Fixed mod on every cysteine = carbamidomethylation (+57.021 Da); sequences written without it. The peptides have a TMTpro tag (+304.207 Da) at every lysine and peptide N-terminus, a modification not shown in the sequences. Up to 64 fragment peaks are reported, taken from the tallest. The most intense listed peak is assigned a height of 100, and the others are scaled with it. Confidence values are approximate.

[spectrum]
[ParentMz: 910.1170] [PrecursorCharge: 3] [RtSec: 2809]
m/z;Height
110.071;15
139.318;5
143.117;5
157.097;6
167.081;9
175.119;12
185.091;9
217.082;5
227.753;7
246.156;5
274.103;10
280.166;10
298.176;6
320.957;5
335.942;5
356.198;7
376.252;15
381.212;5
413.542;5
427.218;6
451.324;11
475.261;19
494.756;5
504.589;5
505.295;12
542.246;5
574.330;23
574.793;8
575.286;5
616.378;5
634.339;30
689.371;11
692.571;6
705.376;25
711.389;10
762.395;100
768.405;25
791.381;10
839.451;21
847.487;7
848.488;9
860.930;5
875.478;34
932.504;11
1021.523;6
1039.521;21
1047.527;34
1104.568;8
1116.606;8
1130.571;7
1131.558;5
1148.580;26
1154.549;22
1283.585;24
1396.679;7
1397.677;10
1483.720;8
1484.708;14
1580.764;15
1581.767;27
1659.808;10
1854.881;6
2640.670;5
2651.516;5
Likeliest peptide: AEEAGIGDTPSLEDEAAGHVTQAR
Confidence: 99%
Modified residues: only the fixed ones; Molecular formula: C107[13C]7H183N31[15N]2O44; Calculated monoisotopic mass: 2727.3272 Da; Precursor error: +0.7 ppm; Share of listed intensity explained: 78%; Bonds covered: 21 of 23; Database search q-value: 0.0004; Precursor neutral mass: 2727.329 Da; Order taken from the database: E15-A16, T21-Q22
Annotated peaks:
762.395 b5
875.478 b6
1047.527 b8
634.339 b3
1581.767 y15 M+1
1148.580 b9
768.405 y7
705.376 b4
1283.585 y12
574.330 y5
1154.549 y11
839.451 y8
1039.521 y10
475.261 y4
376.252 b1
110.071 immonium H
1580.764 y15
175.119 y1
505.295 b2
932.504 b7
1397.677 y13 M+1
711.389 y6
280.166 PSL-H2O internal
274.103 GDT internal
167.081 PS-H2O internal
185.091 PS internal
1483.720 y14
1130.571 b9-H2O
1396.679 y13
847.487 a6
356.198 y6++
1021.523 y10-H2O
157.097 PS-CO internal
427.218 PSLE internal
298.176 PSL internal
542.246 PSLED internal
217.082 DT internal
246.156 y2

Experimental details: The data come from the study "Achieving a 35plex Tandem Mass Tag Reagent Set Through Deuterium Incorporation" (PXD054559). Sample species: Homo sapiens. The sample: material: cells. The peptides come from proteins digested with trypsin. Frag. method: HCD.